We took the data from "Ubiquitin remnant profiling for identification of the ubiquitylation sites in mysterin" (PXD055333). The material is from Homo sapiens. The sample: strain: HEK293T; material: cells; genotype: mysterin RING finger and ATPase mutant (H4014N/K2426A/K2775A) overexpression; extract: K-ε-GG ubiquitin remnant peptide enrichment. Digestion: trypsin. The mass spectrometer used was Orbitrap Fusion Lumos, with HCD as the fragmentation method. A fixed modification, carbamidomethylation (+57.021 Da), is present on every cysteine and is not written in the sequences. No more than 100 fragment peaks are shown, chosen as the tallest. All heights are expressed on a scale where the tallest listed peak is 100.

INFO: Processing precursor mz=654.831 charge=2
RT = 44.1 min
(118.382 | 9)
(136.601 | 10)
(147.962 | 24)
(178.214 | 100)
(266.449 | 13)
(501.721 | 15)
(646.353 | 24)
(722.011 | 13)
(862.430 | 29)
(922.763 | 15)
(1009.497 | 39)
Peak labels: y_6 (646.353); y_8 (862.430); y_9 (1009.497)
Sequence: GK[GG]FSEGEATLR, fairly confident
Mods: a diglycine remnant of ubiquitin on K2
Molecular formula: C55H89N17O20
Monoisotopic mass: 1307.6470 Da
Matched intensity: 31%
Backbone bonds with an ion: 3 of 10
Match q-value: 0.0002
From protein: Glutamine--tRNA ligase (QARS1, P47897)
Residues: 393-403
Precursor neutral mass: 1307.647 Da